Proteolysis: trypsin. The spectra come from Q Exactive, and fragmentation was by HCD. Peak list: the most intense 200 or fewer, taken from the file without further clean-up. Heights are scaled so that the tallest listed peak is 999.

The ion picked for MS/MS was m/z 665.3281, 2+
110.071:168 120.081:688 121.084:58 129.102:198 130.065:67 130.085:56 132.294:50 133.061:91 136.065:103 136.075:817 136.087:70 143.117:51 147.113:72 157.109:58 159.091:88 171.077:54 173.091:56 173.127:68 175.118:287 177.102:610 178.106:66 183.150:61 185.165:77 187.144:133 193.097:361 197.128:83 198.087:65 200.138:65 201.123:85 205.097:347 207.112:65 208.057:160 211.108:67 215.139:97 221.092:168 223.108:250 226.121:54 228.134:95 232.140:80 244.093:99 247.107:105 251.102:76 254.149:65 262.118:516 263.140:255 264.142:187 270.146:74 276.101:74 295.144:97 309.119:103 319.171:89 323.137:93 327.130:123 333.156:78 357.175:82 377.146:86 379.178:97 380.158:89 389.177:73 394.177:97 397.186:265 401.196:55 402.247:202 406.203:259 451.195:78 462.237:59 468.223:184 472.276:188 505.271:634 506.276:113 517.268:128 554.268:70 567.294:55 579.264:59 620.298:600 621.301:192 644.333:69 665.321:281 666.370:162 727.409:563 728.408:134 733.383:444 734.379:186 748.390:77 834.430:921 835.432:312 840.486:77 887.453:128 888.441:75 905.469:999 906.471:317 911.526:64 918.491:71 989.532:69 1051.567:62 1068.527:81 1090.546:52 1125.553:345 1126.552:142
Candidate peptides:
1. GFGYATLDVSSGR, confident
Chemical formula: C58H88N16O20 | Share of listed intensity explained: 60% | Bond coverage: 11 of 12 | Neutral mass: 1328.642 Da | Order not shown by the fragments: G1-F2
Fragment assignments:
120.081: imm(F)
121.084: imm(F) iso1
136.075: imm(Y)
157.109: y1-H2O+
173.091: int. AT
175.118: y1+
177.102: a2+
178.106: a2+ iso1
187.144: int. TL-CO
193.097: int. GY-CO
197.128: int. TL-H2O
205.097: b2+
215.139: int. TL
221.092: int. GY
232.140: y2+
262.118: b3+
319.171: y3+
389.177: y4-NH3+
406.203: y4+
505.271: y5+
506.276: y5+ iso1
554.268: y11-H2O++
620.298: y6+
621.301: y6+ iso1
665.321: p++
733.383: y7+
834.430: y8+
835.432: y8+ iso1
887.453: y9-H2O+
888.441: y9-NH3+
905.469: y9+
906.471: y9+ iso1
1068.527: y10+
1125.553: y11+
1126.552: y11+ iso1